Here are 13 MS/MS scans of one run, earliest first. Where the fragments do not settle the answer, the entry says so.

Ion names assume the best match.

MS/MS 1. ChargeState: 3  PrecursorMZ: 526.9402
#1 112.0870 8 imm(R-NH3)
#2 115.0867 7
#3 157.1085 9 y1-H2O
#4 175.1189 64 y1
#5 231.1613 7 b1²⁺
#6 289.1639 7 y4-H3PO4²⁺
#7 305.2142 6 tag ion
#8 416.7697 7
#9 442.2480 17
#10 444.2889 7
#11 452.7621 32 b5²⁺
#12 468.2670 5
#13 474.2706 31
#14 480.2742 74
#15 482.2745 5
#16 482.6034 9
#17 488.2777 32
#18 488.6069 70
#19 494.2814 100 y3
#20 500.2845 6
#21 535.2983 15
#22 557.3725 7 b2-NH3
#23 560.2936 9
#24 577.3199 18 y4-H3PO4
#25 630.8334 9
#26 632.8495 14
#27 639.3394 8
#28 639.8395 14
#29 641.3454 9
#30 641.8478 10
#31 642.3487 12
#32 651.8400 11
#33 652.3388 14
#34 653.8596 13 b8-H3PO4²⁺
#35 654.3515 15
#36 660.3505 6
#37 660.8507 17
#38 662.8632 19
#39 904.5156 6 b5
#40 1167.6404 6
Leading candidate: [TMTpro]-RLSQDT[Phospho]YRR (very strong)
Calculated monoisotopic mass: 1577.8000 Da
Explained intensity: 38%
Observed mass: 1577.799 Da

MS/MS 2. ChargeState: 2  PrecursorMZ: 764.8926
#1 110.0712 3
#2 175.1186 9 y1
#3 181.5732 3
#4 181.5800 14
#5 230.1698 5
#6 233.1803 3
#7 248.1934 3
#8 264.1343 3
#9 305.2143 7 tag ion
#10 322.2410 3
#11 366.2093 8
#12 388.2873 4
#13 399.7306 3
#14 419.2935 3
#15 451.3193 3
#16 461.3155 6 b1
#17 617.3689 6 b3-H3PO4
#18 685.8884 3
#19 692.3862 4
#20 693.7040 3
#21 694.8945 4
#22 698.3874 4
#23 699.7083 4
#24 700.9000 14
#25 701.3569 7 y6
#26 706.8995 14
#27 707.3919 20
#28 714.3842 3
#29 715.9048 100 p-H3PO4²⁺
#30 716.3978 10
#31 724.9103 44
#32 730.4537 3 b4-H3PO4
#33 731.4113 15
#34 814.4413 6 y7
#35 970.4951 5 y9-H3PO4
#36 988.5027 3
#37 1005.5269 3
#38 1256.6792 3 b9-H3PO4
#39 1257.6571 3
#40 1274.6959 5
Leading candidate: [TMTpro]-RSS[Phospho]LPVSNER (moderate) or [TMTpro]-RS[Phospho]SLPVSNER (very weak)
Observed mass: 1527.771 Da

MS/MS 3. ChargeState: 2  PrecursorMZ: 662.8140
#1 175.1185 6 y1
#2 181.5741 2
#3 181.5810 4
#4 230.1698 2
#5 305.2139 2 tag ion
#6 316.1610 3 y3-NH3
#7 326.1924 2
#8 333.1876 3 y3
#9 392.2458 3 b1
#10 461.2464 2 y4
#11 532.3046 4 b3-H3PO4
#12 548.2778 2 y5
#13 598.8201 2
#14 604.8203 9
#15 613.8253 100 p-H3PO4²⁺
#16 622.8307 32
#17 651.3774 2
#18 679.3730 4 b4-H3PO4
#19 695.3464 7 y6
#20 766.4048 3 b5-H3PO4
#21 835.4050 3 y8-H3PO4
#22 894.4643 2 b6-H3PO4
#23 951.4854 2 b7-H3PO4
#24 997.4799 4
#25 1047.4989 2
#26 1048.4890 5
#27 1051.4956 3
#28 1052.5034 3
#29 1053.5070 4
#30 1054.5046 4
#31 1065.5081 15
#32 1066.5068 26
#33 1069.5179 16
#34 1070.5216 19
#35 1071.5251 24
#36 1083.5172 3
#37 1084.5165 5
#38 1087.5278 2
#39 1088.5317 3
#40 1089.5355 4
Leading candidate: [TMTpro]-SAS[Phospho]FSQGTR (very strong)
Calculated monoisotopic mass: 1323.6145 Da
Explained intensity: 43%
Observed mass: 1323.613 Da

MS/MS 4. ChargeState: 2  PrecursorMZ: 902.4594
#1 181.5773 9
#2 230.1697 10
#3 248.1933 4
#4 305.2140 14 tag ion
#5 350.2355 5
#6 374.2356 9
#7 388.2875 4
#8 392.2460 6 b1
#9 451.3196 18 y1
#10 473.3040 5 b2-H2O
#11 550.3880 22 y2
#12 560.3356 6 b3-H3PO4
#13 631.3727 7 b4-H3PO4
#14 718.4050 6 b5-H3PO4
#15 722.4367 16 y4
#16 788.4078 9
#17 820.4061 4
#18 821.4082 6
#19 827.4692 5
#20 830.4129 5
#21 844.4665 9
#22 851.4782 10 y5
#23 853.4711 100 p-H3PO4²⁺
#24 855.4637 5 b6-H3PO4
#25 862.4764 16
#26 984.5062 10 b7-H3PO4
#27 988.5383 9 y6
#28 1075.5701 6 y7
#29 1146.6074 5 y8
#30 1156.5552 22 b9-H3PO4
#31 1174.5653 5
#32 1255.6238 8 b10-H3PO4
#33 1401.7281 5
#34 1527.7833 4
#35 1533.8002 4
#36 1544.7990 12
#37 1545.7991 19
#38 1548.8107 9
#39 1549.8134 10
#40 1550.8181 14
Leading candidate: [TMTpro]-SVS[Phospho]ASHEGDVK[TMTpro] (moderate) or [TMTpro]-S[Phospho]VSASHEGDVK[TMTpro] (very weak)
Observed mass: 1802.904 Da

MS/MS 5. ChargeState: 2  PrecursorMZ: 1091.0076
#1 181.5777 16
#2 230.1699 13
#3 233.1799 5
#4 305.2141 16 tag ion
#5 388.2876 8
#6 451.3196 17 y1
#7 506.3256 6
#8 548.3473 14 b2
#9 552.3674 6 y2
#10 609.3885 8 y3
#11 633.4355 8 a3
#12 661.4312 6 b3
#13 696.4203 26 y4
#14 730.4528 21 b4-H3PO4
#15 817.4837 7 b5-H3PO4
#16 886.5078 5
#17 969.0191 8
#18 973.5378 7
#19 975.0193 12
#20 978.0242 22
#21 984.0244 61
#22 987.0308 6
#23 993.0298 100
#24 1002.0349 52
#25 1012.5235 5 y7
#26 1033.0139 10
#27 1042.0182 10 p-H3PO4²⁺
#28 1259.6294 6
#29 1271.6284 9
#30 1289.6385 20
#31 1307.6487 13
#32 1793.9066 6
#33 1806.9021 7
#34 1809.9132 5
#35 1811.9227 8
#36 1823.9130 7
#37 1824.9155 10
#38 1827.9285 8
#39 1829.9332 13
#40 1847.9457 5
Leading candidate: [TMTpro]-SRLS[Phospho]SSS[Phospho]SNDSGTK[TMTpro] (very weak) or [TMTpro]-SRLS[Phospho]SS[Phospho]SSNDSGTK[TMTpro] (very weak) or [TMTpro]-SRLSS[Phospho]SS[Phospho]SNDSGTK[TMTpro] (very weak) or [TMTpro]-SRLSS[Phospho]S[Phospho]SSNDSGTK[TMTpro] (very weak)
Observed mass: 2180.001 Da

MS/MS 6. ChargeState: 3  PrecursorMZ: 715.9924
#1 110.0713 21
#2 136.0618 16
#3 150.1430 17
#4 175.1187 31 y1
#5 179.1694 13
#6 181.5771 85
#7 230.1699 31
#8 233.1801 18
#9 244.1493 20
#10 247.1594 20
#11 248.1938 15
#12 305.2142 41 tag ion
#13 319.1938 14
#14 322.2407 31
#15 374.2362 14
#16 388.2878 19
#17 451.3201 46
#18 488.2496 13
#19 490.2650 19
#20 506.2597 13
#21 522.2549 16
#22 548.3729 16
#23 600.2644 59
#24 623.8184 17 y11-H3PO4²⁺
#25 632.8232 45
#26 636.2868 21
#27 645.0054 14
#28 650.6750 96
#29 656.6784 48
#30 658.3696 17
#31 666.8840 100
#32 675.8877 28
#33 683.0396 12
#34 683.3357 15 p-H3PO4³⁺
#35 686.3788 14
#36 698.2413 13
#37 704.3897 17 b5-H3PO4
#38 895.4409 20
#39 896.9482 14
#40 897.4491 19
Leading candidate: [TMTpro]-S[Phospho]GTATPQRSGSIS[Phospho]NYR (very weak) or [TMTpro]-S[Phospho]GTATPQRSGS[Phospho]ISNYR (very weak) or [TMTpro]-S[Phospho]GTATPQRS[Phospho]GSISNYR (very weak) or [TMTpro]-SGTAT[Phospho]PQRSGSIS[Phospho]NYR (very weak)
Observed mass: 2144.955 Da

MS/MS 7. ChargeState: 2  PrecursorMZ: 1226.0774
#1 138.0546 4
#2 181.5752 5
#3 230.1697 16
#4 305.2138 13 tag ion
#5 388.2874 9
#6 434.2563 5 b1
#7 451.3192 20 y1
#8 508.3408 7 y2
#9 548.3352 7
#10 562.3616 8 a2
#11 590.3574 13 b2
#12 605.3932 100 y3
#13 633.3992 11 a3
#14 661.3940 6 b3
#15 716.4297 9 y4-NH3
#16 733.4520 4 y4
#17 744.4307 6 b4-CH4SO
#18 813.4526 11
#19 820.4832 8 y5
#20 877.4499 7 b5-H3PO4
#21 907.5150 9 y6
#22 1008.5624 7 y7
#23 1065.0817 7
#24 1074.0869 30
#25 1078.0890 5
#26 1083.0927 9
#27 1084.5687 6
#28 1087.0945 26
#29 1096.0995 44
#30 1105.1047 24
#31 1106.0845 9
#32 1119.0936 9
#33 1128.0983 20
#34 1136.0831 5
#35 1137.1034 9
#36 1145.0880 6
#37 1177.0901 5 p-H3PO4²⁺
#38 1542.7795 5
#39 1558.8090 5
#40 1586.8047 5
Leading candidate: [TMTpro]-ERAM[Oxidation]S[Phospho]TTS[Phospho]VTSSQPGK[TMTpro] (very weak) or [TMTpro]-ERAM[Oxidation]S[Phospho]TT[Phospho]SVTSSQPGK[TMTpro] (very weak) or [TMTpro]-ERAM[Oxidation]S[Phospho]T[Phospho]TSVTSSQPGK[TMTpro] (very weak) or [TMTpro]-ERAM[Oxidation]STT[Phospho]S[Phospho]VTSSQPGK[TMTpro] (very weak)
Observed mass: 2450.140 Da

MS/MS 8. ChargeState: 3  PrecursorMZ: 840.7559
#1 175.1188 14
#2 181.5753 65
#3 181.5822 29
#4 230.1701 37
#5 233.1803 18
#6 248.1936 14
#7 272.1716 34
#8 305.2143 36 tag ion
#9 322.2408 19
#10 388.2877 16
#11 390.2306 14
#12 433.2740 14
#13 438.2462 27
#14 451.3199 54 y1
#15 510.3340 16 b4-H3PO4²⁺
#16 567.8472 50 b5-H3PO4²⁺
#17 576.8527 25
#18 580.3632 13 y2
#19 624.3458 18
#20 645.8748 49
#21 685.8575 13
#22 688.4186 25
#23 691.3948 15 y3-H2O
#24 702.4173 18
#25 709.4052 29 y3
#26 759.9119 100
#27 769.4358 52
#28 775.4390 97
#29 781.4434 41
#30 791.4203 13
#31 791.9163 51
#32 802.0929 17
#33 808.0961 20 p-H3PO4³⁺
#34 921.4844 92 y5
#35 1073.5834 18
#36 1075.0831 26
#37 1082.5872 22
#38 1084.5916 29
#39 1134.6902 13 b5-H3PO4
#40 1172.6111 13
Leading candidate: [TMTpro]-RK[TMTpro]GS[Phospho]DSS[Phospho]IPDEEK[TMTpro] (weak) or [TMTpro]-RK[TMTpro]GS[Phospho]DS[Phospho]SIPDEEK[TMTpro] (weak)
Observed mass: 2519.246 Da

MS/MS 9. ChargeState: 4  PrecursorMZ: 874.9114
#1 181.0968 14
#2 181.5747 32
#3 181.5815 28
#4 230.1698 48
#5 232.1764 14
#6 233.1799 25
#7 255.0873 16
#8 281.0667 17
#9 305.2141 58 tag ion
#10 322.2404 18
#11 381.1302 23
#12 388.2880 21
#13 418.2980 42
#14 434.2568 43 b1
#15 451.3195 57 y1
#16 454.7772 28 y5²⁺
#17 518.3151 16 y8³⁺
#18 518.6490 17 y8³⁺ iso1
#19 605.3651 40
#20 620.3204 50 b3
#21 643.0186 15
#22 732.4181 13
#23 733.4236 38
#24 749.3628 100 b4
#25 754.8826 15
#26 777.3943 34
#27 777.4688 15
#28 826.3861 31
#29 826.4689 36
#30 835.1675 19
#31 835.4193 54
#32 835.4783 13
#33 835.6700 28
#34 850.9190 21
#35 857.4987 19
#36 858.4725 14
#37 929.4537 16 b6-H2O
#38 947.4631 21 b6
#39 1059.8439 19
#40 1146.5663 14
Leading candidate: [TMTpro]-EGEEPTVY[Phospho]S[Phospho]DDEEPK[TMTpro]DETARK[TMTpro] (moderate) or [TMTpro]-EGEEPTVYS[Phospho]DDEEPK[TMTpro]DET[Phospho]ARK[TMTpro] (very weak) or [TMTpro]-EGEEPTVY[Phospho]SDDEEPK[TMTpro]DET[Phospho]ARK[TMTpro] (very weak)
Observed mass: 3495.616 Da

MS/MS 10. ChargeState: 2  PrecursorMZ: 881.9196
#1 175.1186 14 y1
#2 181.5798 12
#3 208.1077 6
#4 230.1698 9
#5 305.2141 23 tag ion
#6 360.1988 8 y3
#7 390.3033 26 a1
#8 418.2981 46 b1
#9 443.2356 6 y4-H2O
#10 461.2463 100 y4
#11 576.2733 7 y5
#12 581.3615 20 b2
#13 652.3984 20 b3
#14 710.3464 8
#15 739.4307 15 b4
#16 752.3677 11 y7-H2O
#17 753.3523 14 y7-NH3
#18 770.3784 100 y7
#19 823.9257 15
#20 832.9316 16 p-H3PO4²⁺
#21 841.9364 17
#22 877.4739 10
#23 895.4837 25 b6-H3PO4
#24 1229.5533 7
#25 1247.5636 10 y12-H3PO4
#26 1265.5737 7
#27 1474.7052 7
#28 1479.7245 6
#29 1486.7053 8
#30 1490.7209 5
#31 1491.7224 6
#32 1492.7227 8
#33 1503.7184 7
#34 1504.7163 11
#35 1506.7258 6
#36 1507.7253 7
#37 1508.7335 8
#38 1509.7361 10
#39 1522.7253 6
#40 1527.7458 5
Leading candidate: [TMTpro]-IYASSS[Phospho]PPDTGQR (strong) or [TMTpro]-IYASS[Phospho]SPPDTGQR (very weak)
Calculated monoisotopic mass: 1761.8259 Da
Explained intensity: 71%
Observed mass: 1761.825 Da

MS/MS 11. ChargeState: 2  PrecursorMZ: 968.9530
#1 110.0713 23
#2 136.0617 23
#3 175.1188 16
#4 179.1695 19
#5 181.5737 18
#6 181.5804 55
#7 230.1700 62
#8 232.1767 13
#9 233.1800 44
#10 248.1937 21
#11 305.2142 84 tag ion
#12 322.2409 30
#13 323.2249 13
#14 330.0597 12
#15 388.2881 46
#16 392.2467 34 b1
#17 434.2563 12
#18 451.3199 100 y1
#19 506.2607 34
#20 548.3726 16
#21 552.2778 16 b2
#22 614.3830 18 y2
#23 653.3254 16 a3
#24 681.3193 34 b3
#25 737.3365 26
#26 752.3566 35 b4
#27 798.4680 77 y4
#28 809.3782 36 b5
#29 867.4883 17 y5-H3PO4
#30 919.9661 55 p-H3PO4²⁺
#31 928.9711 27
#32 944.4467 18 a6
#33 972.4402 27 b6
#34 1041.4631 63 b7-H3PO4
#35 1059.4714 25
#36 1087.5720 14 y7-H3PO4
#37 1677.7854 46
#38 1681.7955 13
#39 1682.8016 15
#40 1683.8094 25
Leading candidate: [TMTpro]-SC[Carbamidomethyl]EAGYS[Phospho]PSYK[TMTpro] (very strong)
Calculated monoisotopic mass: 1935.8935 Da
Explained intensity: 50%
Observed mass: 1935.891 Da

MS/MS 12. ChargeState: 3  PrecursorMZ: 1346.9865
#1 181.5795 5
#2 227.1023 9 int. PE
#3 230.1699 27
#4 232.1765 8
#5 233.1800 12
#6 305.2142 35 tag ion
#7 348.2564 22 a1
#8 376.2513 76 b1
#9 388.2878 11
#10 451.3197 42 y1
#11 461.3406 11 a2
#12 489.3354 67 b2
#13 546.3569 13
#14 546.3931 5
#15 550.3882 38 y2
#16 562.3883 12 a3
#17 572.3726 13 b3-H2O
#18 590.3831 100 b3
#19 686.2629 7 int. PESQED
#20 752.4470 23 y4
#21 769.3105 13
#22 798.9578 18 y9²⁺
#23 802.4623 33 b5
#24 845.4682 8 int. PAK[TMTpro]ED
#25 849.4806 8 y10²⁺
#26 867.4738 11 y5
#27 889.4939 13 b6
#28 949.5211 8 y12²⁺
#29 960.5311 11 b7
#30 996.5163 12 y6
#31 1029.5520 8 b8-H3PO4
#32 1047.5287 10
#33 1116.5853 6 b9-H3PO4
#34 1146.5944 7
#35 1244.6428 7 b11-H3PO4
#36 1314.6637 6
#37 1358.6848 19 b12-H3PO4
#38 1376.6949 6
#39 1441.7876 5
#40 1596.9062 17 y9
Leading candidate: [TMTpro]-ALTPDSAS[Phospho]SGANPESQEDAETPAK[TMTpro]EDSDVK[TMTpro] (weak) or [TMTpro]-ALTPDSASS[Phospho]GANPESQEDAETPAK[TMTpro]EDSDVK[TMTpro] (very weak)
Observed mass: 4037.938 Da

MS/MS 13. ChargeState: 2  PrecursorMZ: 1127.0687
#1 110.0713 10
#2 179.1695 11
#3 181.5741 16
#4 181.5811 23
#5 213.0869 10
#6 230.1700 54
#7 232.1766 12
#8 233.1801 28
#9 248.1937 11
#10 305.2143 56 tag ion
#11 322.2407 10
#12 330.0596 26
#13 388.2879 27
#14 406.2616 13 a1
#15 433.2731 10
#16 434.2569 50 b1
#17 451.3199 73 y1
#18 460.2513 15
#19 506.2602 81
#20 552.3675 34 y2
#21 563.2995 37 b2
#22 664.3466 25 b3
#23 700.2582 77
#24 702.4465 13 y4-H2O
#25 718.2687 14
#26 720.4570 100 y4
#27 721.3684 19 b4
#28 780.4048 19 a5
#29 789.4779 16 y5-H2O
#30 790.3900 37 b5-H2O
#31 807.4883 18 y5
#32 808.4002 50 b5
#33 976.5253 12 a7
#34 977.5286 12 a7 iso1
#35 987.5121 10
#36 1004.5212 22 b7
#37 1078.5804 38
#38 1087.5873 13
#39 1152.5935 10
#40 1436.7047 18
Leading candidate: [TMTpro]-EETGSPVFS[Phospho]QSPATK[TMTpro] (moderate) or [TMTpro]-EETGSPVFSQS[Phospho]PATK[TMTpro] (very weak)
Observed mass: 2252.123 Da

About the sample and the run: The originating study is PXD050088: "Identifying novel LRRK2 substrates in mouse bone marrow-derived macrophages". Taxon: Mus musculus. Sample details: material: bone marrow-derived macrophages. The peptides come from proteins digested with trypsin. The peptide ions were fragmented by HCD; the mass spectrometer was Orbitrap Eclipse.